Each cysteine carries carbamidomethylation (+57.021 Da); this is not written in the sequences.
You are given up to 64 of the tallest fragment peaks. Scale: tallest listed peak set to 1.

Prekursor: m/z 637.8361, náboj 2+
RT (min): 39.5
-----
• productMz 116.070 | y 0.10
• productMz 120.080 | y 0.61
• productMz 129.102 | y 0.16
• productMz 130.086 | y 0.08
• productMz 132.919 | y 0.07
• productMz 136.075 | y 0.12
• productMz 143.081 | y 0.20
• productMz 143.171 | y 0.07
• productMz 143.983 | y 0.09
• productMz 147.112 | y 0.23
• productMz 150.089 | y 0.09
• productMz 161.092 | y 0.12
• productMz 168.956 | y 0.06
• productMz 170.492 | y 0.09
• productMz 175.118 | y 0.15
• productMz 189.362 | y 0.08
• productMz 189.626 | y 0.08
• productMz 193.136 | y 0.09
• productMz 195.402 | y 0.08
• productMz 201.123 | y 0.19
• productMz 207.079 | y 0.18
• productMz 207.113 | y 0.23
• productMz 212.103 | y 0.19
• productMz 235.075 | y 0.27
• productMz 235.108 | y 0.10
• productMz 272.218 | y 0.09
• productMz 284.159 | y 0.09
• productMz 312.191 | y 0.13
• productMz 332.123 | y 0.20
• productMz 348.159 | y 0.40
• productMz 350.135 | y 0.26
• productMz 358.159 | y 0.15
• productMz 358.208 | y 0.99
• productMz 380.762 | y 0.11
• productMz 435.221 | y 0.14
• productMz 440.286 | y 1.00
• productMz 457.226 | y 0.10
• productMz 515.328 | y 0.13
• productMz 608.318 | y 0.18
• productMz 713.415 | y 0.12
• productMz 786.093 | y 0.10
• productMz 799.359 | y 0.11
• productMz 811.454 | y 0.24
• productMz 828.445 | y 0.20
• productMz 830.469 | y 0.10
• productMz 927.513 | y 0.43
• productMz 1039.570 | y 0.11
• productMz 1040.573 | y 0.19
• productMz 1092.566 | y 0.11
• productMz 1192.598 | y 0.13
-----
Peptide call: M(+15.99)SIVDIEIPNK
Est. probability: 0.80
Not ruled out: FSDIELEPPVK as its M+1 isotope - 0.15
Identified fragments, assuming the first:
358.208: y3
927.513: y8
348.159: b3
235.075: b2
147.112: y1
828.445: y7
207.079: a2
129.102: y1-H2O
358.159: DIE internal
713.415: y6
457.226: VDIE internal
284.159: b3-CH4SO
130.086: y1-NH3

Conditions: The specimen is from Flavobacterium johnsoniae UW101. Proteins were subjected to digestion with trypsin. Instrument = Orbitrap Fusion Lumos.